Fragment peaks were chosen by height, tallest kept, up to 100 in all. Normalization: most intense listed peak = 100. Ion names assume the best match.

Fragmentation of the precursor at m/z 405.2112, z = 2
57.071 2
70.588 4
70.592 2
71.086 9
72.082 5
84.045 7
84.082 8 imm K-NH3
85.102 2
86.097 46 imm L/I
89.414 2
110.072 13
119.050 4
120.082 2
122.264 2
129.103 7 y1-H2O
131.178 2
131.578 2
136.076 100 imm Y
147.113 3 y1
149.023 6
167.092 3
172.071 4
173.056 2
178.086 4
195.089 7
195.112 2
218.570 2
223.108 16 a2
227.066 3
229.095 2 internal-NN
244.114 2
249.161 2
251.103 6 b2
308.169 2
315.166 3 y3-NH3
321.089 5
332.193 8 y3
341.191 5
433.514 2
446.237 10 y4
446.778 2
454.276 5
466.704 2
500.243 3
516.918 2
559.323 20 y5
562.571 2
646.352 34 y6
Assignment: YSLNNAK, probability 99%
Modifications: none | Formula: C35H56N10O12 | Matched intensity: 67% | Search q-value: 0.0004 | Order not shown by the fragments: N5-A6

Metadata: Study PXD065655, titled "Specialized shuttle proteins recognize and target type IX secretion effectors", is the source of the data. The biological source of the sample is Flavobacterium johnsoniae. Experimental condition: strain: CJ1827 (streptomycin-resistant derivative of ATCC 17061); material: cell lysate; medium: Casitone Yeast Extract (CYE); extract: anti-GFP co-immunoprecipitation after DSSO cross-linking. Cleaved with trypsin. Measured on Q Exactive Plus. The software merged each recognised isotope cluster into one peak at charge 1.